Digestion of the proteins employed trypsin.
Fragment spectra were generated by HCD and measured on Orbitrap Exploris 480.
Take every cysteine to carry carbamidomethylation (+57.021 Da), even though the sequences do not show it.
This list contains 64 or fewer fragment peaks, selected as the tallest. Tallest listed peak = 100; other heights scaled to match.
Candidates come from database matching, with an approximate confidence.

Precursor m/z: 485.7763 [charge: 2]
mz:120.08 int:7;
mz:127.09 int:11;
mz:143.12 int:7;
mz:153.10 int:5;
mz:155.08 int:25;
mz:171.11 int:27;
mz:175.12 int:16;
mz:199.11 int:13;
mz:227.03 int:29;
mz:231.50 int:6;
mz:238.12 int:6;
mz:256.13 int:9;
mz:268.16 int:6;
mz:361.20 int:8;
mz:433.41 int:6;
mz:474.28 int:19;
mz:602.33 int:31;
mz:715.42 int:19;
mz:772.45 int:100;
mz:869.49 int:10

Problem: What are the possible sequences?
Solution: TPGLQIWR
Certainty: confident, 99%

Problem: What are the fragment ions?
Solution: 772.45 is y6+; 602.33 is y4+; 171.11 is a2+; 155.08 is internal PG; 474.28 is y3+; 715.42 is y5+; 175.12 is y1+; 199.11 is b2+; 127.09 is internal PG-CO; 869.49 is y7+; 256.13 is b3+; 361.20 is y2+; 238.12 is b3-H2O+; 268.16 is internal PGL

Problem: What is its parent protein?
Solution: Villin-1 (VIL1, P09327), residues 16 to 23.

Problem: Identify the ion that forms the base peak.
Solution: The signal at m/z 772.45 is annotated y6+: the last 6 residues (GLQIWR), charge 1+.